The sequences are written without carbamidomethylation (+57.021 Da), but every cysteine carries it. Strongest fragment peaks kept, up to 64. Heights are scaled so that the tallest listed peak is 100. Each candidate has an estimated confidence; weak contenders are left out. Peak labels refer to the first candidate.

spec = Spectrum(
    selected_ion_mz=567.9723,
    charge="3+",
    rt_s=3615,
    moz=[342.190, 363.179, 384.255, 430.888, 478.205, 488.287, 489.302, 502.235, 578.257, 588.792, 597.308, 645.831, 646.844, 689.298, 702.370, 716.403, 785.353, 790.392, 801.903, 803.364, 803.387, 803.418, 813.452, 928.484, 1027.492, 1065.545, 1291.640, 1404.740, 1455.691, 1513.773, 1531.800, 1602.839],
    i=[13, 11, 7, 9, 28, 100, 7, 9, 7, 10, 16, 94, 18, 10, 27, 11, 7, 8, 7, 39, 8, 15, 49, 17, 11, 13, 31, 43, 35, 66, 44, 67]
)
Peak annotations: y4 (488.287); y6 (716.403); y7 (813.452); y8 (928.484); y9 (1065.545); y10^2 (597.308); y11^2 (645.831); y12^2 (702.370); y13 (1531.800); y14 (1602.839); y10-17^2 (588.792); internal PQH (363.179); internal PQHD (478.205)
Plausible peptides: {"VAQIPQHDPLDPMIK": "99%"}
Formula: C76H124N20O22S
Matched intensity: 58%
Cleavages seen: 10 of 14

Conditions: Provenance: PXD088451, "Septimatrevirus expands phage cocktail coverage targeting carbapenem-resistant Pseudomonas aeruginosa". Digestion: trypsin. The measurements were made on timsTOF HT.